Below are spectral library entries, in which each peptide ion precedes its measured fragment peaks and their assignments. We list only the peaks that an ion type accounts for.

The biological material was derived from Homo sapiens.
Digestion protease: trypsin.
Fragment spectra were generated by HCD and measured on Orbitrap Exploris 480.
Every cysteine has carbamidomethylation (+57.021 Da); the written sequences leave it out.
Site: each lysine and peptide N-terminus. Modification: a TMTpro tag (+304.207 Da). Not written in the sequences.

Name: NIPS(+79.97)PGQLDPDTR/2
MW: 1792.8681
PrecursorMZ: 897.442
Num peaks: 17
158.093 3 y1-NH3
175.119 13 y1
259.141 4 y2-NH3
276.167 100 y2
305.214 12 cleaved tag
391.262 5 a1
419.258 61 b1
470.235 7 y4-H2O
471.216 6 y4-NH3
488.246 96 y4
504.347 25 a2
511.252 5 internal PGQLD
532.341 54 b2
698.416 17 b4-H3PO4
998.487 20 y9
1164.565 14 y11-H3PO4
1208.663 3 b9-H3PO4
Match probability: 0.99

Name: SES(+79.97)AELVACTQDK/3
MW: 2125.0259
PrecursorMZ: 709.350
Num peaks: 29
185.165 4 internal LV-CO
213.160 3 internal LV
230.114 4 internal TQ
232.075 7 internal AC
305.214 14 cleaved tag
338.701 3 y3-H2O 2+
392.248 6 b1
451.320 57 y1
521.289 7 b2
566.347 59 y2
590.310 12 b3-H3PO4
661.347 25 b4-H3PO4
676.395 5 y3-H2O
677.378 17 y3-NH3
694.405 26 y3
759.322 8 b4
790.390 64 b5-H3PO4
795.453 25 y4
860.371 5 a5
888.367 100 b5
903.474 38 b6-H3PO4
938.463 3 y5-NH3
955.485 13 y5
973.453 9 a6
1001.450 35 b6
1026.521 16 y6
1073.580 9 b8-H3PO4
1100.522 6 b7
1171.560 4 b8
Match probability: 0.99

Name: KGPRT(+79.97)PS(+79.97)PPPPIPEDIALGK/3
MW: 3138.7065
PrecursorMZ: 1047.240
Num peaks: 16
305.214 40 cleaved tag
451.320 100 y1
508.340 21 y2
565.867 49 b5-H3PO4 2+
621.425 14 y3
692.463 14 y4
697.893 31 b7-H3PO4 2+
727.431 14 y11 2+
737.516 59 b1
805.549 15 y5
824.489 18 y13 2+
1130.733 23 b5-H3PO4
1146.670 28 y8
1394.793 16 b7-H3PO4
1453.862 15 y11
1647.966 15 y13
Match probability: 0.99